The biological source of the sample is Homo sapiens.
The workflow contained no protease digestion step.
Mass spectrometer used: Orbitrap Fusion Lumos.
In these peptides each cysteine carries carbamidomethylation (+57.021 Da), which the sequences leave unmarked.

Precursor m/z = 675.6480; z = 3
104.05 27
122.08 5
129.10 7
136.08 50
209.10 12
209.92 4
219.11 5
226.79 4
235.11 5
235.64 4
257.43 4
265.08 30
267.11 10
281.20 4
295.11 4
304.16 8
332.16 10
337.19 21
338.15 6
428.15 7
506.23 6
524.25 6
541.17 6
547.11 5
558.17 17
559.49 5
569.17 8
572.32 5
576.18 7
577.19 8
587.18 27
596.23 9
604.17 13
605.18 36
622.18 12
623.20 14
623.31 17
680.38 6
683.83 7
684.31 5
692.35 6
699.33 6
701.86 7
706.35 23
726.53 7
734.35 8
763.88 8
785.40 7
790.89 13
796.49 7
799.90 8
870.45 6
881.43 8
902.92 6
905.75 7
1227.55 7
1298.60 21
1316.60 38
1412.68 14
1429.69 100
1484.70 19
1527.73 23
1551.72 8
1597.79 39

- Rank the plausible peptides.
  {"AHESVVKSEDFSLPAYMD": "very high, 99%"}

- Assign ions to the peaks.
  - 104.05: Imm-M
- 136.08: Imm-Y
- 209.10: b2
- 235.11: internal FS
- 265.08: y2
- 267.11: internal YM-CO
- 295.11: internal YM
- 332.16: internal PAY
- 338.15: b3
- 428.15: y3
- 506.23: b5-H2O
- 524.25: b5
- 596.23: y5
- 623.31: b6
- 706.35: b13-H2O^2
- 763.88: b14^2
- 1298.60: b12-H2O
- 1316.60: b12
- 1429.69: b13
- 1597.79: b15

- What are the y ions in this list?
  y2, y3 and y5.